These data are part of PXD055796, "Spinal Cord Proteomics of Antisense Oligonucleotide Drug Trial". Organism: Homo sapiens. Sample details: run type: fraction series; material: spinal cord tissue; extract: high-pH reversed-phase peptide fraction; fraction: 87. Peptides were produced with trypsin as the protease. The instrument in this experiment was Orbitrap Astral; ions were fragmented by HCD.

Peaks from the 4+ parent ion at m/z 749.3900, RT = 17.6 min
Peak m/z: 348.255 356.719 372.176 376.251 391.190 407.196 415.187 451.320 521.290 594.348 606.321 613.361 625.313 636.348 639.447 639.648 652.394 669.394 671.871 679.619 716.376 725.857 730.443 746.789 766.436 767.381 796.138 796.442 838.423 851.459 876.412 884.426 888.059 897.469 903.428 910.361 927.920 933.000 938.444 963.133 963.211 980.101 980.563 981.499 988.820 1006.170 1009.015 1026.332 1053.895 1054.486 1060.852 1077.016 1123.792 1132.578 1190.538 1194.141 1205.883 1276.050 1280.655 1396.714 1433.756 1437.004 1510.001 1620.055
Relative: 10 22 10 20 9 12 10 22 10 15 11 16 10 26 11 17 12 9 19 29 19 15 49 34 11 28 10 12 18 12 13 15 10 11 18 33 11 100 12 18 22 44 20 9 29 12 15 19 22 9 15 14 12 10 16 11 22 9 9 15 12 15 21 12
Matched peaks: 636.348 is y6+, 767.381 is y7+, 838.423 is y8+, 376.251 is b1+, 730.443 is b5+, 613.361 is b4-H2O+, 348.255 is a1+
Peptide call: [TMTpro]-APGTVLSQEEVEGELAELAMGFLGSR, probability 0.60 or anything else, probability 0.40
Observed mass: 2993.531 Da